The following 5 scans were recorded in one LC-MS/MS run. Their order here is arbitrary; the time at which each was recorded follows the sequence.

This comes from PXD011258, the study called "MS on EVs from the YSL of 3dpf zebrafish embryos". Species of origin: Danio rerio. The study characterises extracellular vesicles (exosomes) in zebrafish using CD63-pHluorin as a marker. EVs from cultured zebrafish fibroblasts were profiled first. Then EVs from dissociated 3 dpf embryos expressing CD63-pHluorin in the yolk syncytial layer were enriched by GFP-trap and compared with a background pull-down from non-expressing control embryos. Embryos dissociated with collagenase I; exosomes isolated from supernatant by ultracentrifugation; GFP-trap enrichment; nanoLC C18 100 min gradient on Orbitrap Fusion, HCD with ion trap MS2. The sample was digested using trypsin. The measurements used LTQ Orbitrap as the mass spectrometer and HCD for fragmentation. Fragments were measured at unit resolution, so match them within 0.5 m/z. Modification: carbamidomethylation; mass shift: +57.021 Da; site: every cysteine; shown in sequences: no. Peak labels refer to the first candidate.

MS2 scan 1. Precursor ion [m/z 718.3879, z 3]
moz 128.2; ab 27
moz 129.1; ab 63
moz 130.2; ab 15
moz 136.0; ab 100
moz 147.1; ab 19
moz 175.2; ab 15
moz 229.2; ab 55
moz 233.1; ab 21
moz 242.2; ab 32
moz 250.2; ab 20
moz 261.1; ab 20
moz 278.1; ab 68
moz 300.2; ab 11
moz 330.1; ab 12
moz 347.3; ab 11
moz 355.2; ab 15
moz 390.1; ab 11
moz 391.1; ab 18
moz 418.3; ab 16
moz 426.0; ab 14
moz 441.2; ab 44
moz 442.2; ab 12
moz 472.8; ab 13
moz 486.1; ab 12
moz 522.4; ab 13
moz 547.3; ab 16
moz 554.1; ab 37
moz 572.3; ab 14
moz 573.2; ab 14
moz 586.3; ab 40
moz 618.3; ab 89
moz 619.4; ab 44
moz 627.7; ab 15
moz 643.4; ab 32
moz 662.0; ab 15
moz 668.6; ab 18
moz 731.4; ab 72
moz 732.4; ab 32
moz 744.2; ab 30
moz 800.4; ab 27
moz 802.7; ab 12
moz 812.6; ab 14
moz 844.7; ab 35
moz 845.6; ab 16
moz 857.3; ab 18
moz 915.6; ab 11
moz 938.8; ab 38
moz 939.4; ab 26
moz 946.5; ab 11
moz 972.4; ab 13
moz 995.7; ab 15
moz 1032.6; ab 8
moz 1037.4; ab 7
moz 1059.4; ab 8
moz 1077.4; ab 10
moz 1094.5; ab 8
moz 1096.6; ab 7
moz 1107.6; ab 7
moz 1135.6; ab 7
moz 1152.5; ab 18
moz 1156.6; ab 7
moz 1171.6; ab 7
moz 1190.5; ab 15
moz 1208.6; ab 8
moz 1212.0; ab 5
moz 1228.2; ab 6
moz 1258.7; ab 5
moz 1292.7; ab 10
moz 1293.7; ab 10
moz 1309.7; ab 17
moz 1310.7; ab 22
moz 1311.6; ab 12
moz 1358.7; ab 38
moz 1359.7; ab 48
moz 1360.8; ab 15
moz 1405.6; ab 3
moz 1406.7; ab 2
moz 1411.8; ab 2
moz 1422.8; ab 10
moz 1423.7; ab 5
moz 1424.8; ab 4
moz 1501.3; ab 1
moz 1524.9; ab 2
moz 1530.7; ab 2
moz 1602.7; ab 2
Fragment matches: 147.1 (y(1) +K), 347.3 (y(3) +TV), 418.3 (y(4) +A), 547.3 (y(5) +E), 618.3 (y(6) +A), 731.4 (y(7) +I), 844.7 (y(8) +L), 915.6 (y(9) +A), 972.4 (y(10) +G), 1059.4 (y(11) +S), 1358.7 (y(14) +PSD), 744.2 (y(15)^2+ +K), 800.4 (y(16)^2+ +I), 857.3 (y(17)^2+ +I), 938.8 (y(18)^2+ +Y), 995.7 (y(19)^2+ +N), 278.1 (b(2) +YN), 441.2 (b(3) +Y), 554.1 (b(4) +I), 1094.5 (b(9)), 1309.7 (b(12) +SGA), 1422.8 (b(13) +L), 129.1 (y(1)-18), 229.2 (y(2)-17), 330.1 (y(3)-17), 1156.6 (y(12)-18), 261.1 (b(2)-17), 1077.4 (b(9)-17), 1405.6 (b(13)-17), 250.2 (a(2)), 136.0 (immonium Y), 442.2 (b(3) isotope), 619.4 (y(6) isotope), 732.4 (y(7) isotope), 845.6 (y(8) isotope), 1406.7 (b(13)-17 isotope), 1423.7 (b(13) isotope)
Possible peptides:
1) YNYIIKPSDSGALIAEATVK | 99%
Retention time: 88.1 min

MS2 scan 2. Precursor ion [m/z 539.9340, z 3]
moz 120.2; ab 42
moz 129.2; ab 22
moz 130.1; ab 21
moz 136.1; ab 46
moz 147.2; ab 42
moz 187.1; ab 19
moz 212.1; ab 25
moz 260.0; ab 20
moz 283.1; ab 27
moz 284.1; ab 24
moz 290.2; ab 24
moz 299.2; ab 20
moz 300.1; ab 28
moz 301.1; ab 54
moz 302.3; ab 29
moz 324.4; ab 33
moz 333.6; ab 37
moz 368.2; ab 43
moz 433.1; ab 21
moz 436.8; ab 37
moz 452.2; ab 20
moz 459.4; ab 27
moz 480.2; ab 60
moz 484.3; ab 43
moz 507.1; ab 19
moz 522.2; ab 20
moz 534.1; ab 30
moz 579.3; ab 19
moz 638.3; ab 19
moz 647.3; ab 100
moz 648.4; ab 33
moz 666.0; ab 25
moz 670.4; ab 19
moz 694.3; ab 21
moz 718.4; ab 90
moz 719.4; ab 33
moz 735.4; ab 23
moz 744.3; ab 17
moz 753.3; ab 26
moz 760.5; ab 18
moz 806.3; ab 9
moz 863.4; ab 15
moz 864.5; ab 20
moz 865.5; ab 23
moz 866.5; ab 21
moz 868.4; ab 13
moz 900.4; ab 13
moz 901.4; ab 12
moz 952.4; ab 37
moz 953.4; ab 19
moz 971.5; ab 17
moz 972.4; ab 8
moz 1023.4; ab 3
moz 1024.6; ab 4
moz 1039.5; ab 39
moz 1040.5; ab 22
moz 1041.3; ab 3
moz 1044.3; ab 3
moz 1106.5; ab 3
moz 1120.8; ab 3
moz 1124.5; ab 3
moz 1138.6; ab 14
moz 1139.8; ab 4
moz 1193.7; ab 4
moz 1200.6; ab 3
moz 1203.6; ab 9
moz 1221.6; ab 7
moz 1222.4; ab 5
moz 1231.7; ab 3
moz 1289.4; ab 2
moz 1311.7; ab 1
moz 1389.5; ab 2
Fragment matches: 147.2 (y(1) +K), 260.0 (y(2) +I), 484.3 (y(4) +SH), 647.3 (y(5) +Y), 324.4 (y(5)^2+), 718.4 (y(6) +A), 865.5 (y(7) +F), 433.1 (y(7)^2+), 952.4 (y(8) +S), 1039.5 (y(9) +S), 1138.6 (y(10) +V), 212.1 (b(2) +PN), 480.2 (b(4) +MH), 579.3 (b(5) +V), 290.2 (b(5)^2+), 333.6 (b(6)^2+ +S), 753.3 (b(7) +S), 900.4 (b(8) +F), 971.5 (b(9) +A), 1221.6 (b(11) +YS), 368.2 (b(7)-18^2+), 452.2 (a(4)), 1106.5 (a(10)), 638.3 (y(11)^2+ or a(6)), 534.1 (precursor-18^3+), 120.2 (immonium F), 136.1 (immonium Y), 648.4 (y(5) isotope), 719.4 (y(6) isotope), 972.4 (b(9) isotope), 1040.5 (y(9) isotope), 1139.8 (y(10) isotope), 1222.4 (b(11) isotope)
Possible peptides:
1) PNMHVSSFAYSHIK | 99%
Retention time: 54.9 min

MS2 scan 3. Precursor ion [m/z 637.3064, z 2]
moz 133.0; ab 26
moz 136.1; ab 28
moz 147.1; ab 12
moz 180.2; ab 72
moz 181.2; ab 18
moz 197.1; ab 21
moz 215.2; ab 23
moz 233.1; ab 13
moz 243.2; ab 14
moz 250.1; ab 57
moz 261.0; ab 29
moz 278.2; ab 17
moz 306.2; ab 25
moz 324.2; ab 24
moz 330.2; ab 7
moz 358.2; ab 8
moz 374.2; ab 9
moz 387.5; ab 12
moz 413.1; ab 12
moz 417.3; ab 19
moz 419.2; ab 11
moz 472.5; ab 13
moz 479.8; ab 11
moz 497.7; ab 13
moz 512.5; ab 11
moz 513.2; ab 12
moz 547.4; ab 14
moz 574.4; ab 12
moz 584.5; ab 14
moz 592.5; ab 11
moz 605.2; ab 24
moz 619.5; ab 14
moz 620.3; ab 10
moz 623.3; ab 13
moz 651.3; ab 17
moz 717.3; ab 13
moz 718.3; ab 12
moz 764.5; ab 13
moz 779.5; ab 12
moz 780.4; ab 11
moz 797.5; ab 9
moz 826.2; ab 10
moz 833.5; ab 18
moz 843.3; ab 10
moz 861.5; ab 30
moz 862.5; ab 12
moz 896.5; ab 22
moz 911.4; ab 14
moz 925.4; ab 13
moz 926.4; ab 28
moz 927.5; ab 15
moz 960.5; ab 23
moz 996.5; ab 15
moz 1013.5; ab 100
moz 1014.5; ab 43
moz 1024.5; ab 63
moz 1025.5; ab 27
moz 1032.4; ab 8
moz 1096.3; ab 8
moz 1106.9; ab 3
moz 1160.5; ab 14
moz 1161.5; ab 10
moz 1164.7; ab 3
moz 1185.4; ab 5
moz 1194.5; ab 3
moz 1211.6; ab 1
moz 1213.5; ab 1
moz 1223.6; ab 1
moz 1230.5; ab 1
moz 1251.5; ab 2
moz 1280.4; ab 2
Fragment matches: 250.1 (y(2) +CA), 413.1 (y(3) +Y), 623.3 (y(5) +PI), 779.5 (y(6) +R), 926.4 (y(7) +F), 1013.5 (y(8) +S), 1160.5 (y(9) +M[Oxidation]), 261.0 (b(2) +LM[Oxidation]), 651.3 (b(5) +SFR), 861.5 (b(7) +PI), 1024.5 (b(8) +Y), 243.2 (b(2)-18), 330.2 (b(3)-18), 843.3 (b(7)-18), 233.1 (a(2)), 996.5 (y(8)-17 or a(8)), 136.1 (immonium Y), 862.5 (b(7) isotope), 927.5 (y(7) isotope), 1014.5 (y(8) isotope), 1025.5 (b(8) isotope), 1161.5 (y(9) isotope)
Possible peptides:
1) LM[Oxidation]SFRPIYCA | 99%
Retention time: 72.3 min

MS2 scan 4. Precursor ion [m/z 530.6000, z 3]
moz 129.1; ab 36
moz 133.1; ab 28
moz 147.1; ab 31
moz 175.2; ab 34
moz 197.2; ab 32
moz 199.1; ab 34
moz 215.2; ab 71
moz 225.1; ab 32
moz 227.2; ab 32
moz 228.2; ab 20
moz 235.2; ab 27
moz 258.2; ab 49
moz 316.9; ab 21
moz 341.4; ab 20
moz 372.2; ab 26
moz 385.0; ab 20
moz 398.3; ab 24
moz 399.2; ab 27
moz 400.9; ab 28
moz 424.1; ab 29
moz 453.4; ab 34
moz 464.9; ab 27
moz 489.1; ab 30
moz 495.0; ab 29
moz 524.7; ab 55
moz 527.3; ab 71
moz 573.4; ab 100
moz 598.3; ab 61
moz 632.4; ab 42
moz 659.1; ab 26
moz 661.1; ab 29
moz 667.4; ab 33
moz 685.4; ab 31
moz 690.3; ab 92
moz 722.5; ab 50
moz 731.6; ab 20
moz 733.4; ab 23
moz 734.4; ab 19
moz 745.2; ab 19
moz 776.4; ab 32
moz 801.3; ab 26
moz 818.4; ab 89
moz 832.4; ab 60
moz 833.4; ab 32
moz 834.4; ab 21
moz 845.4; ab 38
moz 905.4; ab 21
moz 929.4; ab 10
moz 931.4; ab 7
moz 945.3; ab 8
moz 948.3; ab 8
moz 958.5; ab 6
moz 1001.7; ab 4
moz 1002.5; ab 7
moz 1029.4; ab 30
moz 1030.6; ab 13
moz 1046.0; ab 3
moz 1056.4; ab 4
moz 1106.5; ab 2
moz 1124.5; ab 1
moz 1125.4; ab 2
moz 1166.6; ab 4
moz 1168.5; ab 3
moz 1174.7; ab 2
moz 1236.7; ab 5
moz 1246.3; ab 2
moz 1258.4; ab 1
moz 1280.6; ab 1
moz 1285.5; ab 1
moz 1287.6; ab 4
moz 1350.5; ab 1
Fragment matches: 147.1 (y(1) +K), 424.1 (y(3) +YN), 632.4 (y(5) +AH), 316.9 (y(5)^2+), 905.4 (y(7) +CL), 453.4 (y(7)^2+), 661.1 (y(12)^2+), 398.3 (b(4)), 527.3 (b(5) +E), 598.3 (b(6) +A), 685.4 (b(7) +S), 845.4 (b(8) +C), 958.5 (b(9) +L), 1029.4 (b(10) +A), 1166.6 (b(11) +H), 722.5 (b(13)^2+ +YN), 1174.7 (y(10)-18), 129.1 (a(1) or y(1)-18), 524.7 (precursor-18^3+), 1030.6 (b(10) isotope)
Possible peptides:
1) RIAGEASCLAHYNK | 99%
Retention time: 35.8 min

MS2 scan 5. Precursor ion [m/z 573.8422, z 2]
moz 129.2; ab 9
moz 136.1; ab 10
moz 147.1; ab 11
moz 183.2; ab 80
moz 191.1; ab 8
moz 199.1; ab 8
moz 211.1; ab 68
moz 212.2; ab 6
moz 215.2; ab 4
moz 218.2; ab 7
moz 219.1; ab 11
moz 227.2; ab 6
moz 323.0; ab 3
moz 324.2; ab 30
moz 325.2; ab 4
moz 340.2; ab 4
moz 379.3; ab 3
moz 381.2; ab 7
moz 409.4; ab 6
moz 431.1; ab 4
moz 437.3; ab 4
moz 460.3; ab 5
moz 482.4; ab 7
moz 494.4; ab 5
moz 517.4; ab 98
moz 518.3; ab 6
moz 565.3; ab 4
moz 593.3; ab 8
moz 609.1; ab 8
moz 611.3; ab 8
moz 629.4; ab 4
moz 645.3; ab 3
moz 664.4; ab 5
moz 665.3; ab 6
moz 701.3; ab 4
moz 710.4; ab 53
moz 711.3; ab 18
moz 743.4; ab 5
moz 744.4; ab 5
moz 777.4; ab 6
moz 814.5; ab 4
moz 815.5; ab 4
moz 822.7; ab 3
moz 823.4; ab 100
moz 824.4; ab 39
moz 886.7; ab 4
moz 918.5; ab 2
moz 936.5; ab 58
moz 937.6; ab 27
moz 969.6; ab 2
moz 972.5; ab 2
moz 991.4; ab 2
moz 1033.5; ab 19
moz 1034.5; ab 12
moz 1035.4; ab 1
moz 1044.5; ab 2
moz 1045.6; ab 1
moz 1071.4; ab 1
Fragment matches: 147.1 (y(1) +K), 218.2 (y(2) +A), 381.2 (y(3) +Y), 611.3 (y(5) +T[Formyl]T), 710.4 (y(6) +V), 823.4 (y(7) +I), 936.5 (y(8) +I), 1033.5 (y(9) +P), 517.4 (y(9)^2+), 211.1 (b(2) +LP), 324.2 (b(3) +I), 437.3 (b(4) +I), 665.3 (b(6) +VT[Formyl]), 129.2 (y(1)-18), 593.3 (y(5)-18), 918.5 (y(8)-18), 183.2 (a(2)), 409.4 (a(4)), 136.1 (immonium Y), 711.3 (y(6) isotope), 824.4 (y(7) isotope), 937.6 (y(8) isotope), 1034.5 (y(9) isotope)
Possible peptides:
1) LPIIVT[Formyl]TYAK | 85%
2) LPIIVTT[Formyl]YAK | 5%
Too few site-determining ions to place the modification firmly.
Retention time: 84.8 min